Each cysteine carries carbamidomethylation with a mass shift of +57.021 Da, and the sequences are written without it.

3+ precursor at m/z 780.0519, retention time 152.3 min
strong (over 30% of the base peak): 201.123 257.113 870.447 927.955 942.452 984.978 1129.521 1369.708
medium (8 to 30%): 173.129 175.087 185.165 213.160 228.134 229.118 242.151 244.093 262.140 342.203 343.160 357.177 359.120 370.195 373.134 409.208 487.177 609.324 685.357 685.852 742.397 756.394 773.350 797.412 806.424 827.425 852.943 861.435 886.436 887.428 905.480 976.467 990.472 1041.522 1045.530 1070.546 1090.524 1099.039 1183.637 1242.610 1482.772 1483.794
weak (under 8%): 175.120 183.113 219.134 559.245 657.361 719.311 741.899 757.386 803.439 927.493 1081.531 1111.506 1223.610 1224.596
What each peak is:
262.140 y2+ +DK
409.208 y3+ +F
609.324 y5+ +SL
756.394 y6+ +F
827.425 y7+ +A
942.452 y8+ +D
1070.546 y9+ +K
1183.637 y10+ +L
1369.708 y12+ +GE
685.357 y12++
1482.772 y13+ +I
741.899 y13++
870.447 y15++ +EQ
927.955 y16++ +D
984.978 y17++ +N
1041.522 y18++ +L
1099.039 y19++ +D
257.113 b2+ +(ac)-VD
370.195 b3+ +L
797.412 y14-NH3++
861.435 y15-H2O++
976.467 y17-NH3++
1090.524 y19-NH3++
229.118 a2+
342.203 a3+
173.129 internal-SL-CO
183.113 internal-SL-H2O
201.123 internal-SL
228.134 internal-LN
242.151 internal-QI
343.160 internal-DLN
359.120 internal-NDE
373.134 internal-DEQ
487.177 internal-NDEQ
Call: (ac)-VDLNDEQIGELKDAFSLFDK
Confidence in the match: 99%
Other contenders: -
Mods: acetylation on the N-terminus
Chemical formula: C104H160N24O37
Error: -1.6 ppm
Backbone bonds with an ion: 15 of 19
Protein match: EF-hand domain-containing protein (NEMVEDRAFT_v1g160631, A7RMQ1)
Taxon: Nematostella vectensis
Neutral mass: 2337.134 Da
Order not shown by the fragments: E6-Q7, G9-E10, S16-L17, D19-K20

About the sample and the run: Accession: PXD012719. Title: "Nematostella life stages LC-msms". The sample is from Nematostella vectensis. Cleavage enzyme: trypsin. Fragmentation was carried out by HCD, with Q Exactive as the instrument.